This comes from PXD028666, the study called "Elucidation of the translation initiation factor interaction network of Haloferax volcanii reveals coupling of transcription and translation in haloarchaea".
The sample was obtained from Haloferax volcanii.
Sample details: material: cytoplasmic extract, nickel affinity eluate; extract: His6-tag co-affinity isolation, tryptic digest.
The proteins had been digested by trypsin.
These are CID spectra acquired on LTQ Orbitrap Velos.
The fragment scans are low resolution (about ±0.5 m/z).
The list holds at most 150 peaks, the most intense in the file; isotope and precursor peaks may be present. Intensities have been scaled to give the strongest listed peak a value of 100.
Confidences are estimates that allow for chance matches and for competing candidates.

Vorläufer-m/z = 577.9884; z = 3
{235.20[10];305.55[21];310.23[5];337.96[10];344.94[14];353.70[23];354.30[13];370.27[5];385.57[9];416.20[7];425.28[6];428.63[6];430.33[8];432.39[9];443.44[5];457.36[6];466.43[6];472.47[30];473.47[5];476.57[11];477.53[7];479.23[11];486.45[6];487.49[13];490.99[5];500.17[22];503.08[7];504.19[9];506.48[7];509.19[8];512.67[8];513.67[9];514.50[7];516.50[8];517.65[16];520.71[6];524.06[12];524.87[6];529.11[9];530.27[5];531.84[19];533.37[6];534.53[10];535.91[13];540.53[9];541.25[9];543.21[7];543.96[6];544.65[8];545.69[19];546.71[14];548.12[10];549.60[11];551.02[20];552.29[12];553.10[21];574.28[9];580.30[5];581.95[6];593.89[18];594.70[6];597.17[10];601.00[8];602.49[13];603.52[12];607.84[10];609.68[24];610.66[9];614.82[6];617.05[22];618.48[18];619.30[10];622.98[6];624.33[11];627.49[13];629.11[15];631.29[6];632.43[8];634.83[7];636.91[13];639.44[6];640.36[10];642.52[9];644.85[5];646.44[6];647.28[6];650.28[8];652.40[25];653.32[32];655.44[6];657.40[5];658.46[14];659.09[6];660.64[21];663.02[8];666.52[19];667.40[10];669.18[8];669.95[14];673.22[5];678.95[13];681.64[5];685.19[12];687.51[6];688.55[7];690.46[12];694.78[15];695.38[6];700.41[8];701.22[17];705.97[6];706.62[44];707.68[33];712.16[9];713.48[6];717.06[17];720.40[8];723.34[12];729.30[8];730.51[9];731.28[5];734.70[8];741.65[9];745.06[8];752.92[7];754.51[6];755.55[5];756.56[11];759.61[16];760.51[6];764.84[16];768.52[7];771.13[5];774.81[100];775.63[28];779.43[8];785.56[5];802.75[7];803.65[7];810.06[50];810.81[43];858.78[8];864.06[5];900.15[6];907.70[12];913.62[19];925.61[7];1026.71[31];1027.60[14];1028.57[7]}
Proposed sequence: LADEAERAGIPHAIIR
Match probability: 0.99
Could also be: none
Elemental formula: C75H126N24O23
Mass error: +0.3 ppm
Intensity explained: 21%
Bonds covered: 9 of 15
Source protein: Peptidyl-tRNA hydrolase (pth, A0A8T5CFV9)
Species: Haloferax volcanii
Precursor neutral mass: 1730.943 Da
Fragment assignments: 774.81 -> y14++, 810.06 -> y15++, 706.62 -> y6, 1026.71 -> b10, 472.47 -> y4, 617.05 -> y11++, 666.52 -> b13++, 913.62 -> b9, 717.06 -> y13++, 1027.60 -> b10 isotope, 688.55 -> y6-H2O, 768.52 -> b7-NH3, 457.36 -> b9++, 785.56 -> b7, 473.47 -> y4 isotope